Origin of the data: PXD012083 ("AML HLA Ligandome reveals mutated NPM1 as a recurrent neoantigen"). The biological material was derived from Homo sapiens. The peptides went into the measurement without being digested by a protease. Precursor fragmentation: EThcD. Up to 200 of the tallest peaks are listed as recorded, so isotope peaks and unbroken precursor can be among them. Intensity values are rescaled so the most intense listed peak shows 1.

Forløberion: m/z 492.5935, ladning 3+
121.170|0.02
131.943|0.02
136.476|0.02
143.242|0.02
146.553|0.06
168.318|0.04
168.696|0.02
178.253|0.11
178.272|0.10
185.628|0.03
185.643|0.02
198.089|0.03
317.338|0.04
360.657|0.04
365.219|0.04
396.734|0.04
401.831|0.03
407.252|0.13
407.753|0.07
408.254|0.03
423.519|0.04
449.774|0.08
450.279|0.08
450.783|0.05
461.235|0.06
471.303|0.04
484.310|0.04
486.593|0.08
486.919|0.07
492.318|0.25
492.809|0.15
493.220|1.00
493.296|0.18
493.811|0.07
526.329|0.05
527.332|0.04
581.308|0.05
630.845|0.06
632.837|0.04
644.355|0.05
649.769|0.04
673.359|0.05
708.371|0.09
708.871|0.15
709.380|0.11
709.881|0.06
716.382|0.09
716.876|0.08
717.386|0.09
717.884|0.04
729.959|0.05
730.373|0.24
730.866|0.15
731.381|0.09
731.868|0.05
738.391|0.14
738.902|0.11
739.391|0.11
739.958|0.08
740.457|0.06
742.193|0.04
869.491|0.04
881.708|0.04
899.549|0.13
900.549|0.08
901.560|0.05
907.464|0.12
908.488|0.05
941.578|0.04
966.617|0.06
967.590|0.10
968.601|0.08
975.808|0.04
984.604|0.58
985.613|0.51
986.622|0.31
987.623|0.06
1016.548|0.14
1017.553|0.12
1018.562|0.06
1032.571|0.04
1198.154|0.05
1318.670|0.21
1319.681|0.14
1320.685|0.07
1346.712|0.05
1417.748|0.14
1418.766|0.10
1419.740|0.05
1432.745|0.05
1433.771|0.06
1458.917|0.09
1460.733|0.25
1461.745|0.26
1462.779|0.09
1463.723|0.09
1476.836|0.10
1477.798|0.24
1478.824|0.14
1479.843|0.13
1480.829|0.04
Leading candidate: NTVEFLWDPAKR
Confidence: 0.99
Monoisotopic mass: 1474.7569 Da
Precursor mass error: +1.2 ppm
Share of listed intensity explained: 15%
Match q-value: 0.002
Protein: Alpha-globin transcription factor CP2 (TFCP2, Q12800)
Neutral mass: 1474.759 Da
Order not shown by the fragments: L6-W7, P9-K11
Fragment ions:
- y4, 471.30
- y8, 1032.57
- y9²⁺, 581.31
- y10²⁺, 630.85
- z7, 869.49
- z8, 1016.55
- z11²⁺, 673.36
- c4, 461.24
- c7, 907.46
- c11, 1318.67
- z8+H, 1017.55
- z11+H, 1346.71
- b2-H2O, 198.09
- precursor-H2O³⁺, 486.59
- precursor-NH3³⁺, 486.92
- precursor²⁺, 738.39
- z8+H M+1, 1018.56
- c11 M+1, 1319.68
- c11 M+2, 1320.69